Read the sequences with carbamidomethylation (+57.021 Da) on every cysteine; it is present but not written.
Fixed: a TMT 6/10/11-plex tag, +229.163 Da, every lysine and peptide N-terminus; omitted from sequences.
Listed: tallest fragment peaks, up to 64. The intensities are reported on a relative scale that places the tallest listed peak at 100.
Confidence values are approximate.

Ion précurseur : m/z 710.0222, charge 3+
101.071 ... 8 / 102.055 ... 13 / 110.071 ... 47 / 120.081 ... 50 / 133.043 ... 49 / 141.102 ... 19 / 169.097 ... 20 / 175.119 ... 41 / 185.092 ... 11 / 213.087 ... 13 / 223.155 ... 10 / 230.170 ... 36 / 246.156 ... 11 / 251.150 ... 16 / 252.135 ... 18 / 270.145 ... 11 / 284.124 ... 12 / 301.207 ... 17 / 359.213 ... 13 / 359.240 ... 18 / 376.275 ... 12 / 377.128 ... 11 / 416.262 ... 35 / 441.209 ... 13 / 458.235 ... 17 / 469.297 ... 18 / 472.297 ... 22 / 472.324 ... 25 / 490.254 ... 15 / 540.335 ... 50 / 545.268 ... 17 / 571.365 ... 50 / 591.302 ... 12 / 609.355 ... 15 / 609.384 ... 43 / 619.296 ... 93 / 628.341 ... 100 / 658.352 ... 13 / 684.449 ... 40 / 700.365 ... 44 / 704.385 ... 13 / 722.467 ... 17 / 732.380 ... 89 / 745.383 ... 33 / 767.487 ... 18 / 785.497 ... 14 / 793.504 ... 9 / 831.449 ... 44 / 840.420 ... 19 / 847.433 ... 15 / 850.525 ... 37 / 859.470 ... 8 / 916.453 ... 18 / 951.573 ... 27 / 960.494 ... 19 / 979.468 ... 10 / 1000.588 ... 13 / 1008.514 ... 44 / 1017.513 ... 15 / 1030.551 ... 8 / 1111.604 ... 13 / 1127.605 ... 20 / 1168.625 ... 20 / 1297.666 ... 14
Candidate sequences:
1. APAACFCIPAPDPDAVAR - almost certain, 99%
Elemental formula: C90[13C]4H147N24[15N]O27S2
Theoretical neutral mass: 2127.0444 Da
Precursor error: +0.2 ppm
Explained intensity: 33%
Neutral mass: 2127.045 Da
Matched peaks:
628.341,y6
120.081,F immonium
540.335,b4
133.043,C(cam) immonium
1008.514,y10
700.365,b5
175.119,y1
230.170,intact tag
416.262,y4
840.420,y8
469.297,b3
301.207,b1
847.433,b6
284.124,internal APD
246.156,y2

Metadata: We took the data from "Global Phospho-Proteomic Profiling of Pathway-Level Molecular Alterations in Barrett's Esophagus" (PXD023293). Sampled organism(s): Homo sapiens. The proteins had been digested by trypsin. Acquisition instrument: Q Exactive HF-X. Multiply charged fragments may be listed at their singly charged m/z, since the data were charge-deconvoluted.